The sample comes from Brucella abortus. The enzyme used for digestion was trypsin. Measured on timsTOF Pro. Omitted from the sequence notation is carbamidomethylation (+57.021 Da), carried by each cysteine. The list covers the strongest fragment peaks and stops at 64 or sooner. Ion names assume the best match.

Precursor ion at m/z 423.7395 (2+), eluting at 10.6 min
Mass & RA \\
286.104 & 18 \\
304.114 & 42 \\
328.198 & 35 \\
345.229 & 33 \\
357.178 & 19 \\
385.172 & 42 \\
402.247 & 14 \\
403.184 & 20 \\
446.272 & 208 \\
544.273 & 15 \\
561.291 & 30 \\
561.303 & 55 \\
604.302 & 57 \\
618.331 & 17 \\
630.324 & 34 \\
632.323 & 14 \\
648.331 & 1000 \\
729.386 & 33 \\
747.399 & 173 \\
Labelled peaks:
| m/z | ion |
|---|---|
| 286.104 | int. SDT-18 |
| 304.114 | int. SDT |
| 328.198 | y3-17 |
| 403.184 | int. VSDT |
| 446.272 | y4 |
| 544.273 | y5-17 |
| 561.303 | y5 |
| 630.324 | y6-18 |
| 648.331 | y6 |
| 729.386 | y7-18 |
| 747.399 | y7 |
Candidate: VVSDTVAR [99%]
Mods: none | Elemental formula: C35H63N11O13 | Monoisotopic mass: 845.4607 Da | Bonds covered: 4 of 7 | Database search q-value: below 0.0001 | Measured neutral mass: 845.464 Da | Order not shown by the fragments: T5-R8